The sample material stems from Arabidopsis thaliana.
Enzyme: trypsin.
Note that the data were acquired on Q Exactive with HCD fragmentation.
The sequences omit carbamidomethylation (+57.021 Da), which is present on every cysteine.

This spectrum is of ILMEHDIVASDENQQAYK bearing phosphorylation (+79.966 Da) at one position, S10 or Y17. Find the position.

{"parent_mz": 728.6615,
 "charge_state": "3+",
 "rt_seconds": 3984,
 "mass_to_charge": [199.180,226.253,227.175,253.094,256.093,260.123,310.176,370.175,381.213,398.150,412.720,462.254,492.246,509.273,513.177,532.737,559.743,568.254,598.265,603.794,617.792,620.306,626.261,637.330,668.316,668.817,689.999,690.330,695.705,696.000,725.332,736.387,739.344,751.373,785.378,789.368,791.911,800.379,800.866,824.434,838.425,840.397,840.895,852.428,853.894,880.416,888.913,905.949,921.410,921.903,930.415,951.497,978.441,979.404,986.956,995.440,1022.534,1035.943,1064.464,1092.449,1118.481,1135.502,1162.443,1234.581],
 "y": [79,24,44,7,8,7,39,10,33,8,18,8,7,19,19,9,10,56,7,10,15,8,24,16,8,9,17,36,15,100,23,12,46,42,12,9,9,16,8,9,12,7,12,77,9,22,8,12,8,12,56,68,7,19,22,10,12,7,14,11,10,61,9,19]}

Site = S10; peptide = ILMEHDIVAS[Phospho]DENQQAYK. Judged by y2 at 310.176, y3 at 381.213 and y6 at 751.373, the fit is to S10 and not to Y17.

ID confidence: confident
Marked peaks: {"199.180": "a2", "227.175": "b2", "253.094": "internal HD", "310.176": "y2", "370.175": "b6(2+)", "381.213": "y3", "398.150": "internal MEH", "492.246": "y4-17", "509.273": "y4", "513.177": "internal MEHD", "532.737": "y9-98(2+)", "568.254": "y10-98(2+)", "603.794": "b11-98(2+)", "617.792": "y11-98(2+)", "620.306": "y5-17", "637.330": "y5", "668.316": "b12-98(2+)", "668.817": "b12-98(2+)+i", "696.000": "precursor-98(3+)", "725.332": "b13-98(2+)", "739.344": "b6", "751.373": "y6", "789.368": "b14-98(2+)", "800.379": "y14-98(2+)", "824.434": "a7", "852.428": "b7", "880.416": "y7", "888.913": "b16-98(2+)", "930.415": "y16-98(2+)", "951.497": "b8", "979.404": "y16(2+)", "986.956": "y17-98(2+)", "995.440": "y8", "1022.534": "b9", "1035.943": "y17(2+)", "1064.464": "y9-98", "1135.502": "y10-98", "1162.443": "y9"}